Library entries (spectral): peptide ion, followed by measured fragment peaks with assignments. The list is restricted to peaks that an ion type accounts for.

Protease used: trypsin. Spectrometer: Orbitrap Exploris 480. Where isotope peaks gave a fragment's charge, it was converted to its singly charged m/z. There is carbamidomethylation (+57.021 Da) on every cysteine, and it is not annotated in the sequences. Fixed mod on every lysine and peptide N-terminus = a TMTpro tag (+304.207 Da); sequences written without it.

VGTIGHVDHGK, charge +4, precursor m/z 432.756
  110.071 (100) = Imm-H
  167.092 (11) = internal-GH-CO
  195.087 (50) = internal-GH
  209.139 (12) = internal-HV-CO
  225.098 (3) = internal-DH-CO
  226.163 (7) = y1++
  237.134 (6) = internal-HV
  253.093 (8) = internal-DH
  294.155 (13) = internal-GHV
  305.214 (49) = whole tag
  308.171 (9) = internal-IGH
  352.161 (9) = internal-HVD
  371.711 (3) = y4-H2O++
  376.287 (15) = a1
  404.280 (64) = b1
  409.180 (12) = internal-GHVD
  451.319 (26) = y1
  461.303 (92) = b2
  508.340 (83) = y2
  518.286 (8) = y7-H2O++
  534.356 (22) = a3
  544.340 (23) = b3-H2O
  562.350 (83) = b3
  645.398 (49) = y3
  675.434 (7) = b4
  732.455 (17) = b5
  760.426 (41) = y4
  859.493 (33) = y5
  996.551 (27) = y6
  1053.573 (60) = y7
  1083.609 (14) = b8
  1166.656 (11) = y8
  1324.723 (8) = y10
Confidence: 99%